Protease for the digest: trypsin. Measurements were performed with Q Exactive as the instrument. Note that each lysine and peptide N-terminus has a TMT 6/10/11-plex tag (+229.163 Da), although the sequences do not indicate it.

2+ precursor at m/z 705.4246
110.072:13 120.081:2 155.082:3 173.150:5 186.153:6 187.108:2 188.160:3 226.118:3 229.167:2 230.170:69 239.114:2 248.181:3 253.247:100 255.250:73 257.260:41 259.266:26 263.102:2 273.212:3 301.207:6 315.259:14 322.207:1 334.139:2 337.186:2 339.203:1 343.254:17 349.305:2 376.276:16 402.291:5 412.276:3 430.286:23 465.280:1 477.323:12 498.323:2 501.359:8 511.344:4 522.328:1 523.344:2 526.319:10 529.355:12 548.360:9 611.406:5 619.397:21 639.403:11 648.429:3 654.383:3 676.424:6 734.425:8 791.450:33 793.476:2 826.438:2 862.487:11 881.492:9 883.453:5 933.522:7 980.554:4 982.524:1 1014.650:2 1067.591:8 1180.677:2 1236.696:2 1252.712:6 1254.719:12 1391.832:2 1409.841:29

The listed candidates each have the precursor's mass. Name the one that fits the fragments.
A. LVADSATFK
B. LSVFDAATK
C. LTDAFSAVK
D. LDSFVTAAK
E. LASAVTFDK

Option B: LSVFDAATK. The counts of b and y ions that match are 4 for A, 15 for B, 3 for C, 5 for D and 3 for E.

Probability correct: 99%
Matched peaks: 120.081 is immonium F, 230.170 is tag ion, 315.259 is a1, 334.139 is internal FDA, 343.254 is b1, 376.276 is y1, 402.291 is a2, 412.276 is b2-H2O, 430.286 is b2, 477.323 is y2, 501.359 is a3, 511.344 is b3-H2O, 529.355 is b3, 548.360 is y3, 619.397 is y4, 648.429 is a4, 676.424 is b4, 734.425 is y5, 791.450 is b5, 862.487 is b6, 881.492 is y6, 933.522 is b7, 980.554 is y7, 1067.591 is y8, 1409.841 is parent
Probably co-isolated: APQIPGVTHVGGDMFK, charge 3, m/z 704.73; its peaks: 523.344 is y2, 526.319 is b3, 639.403 is b4, 654.383 is y3, 793.476 is b6, 826.438 is y5, 883.453 is y6, 982.524 is y7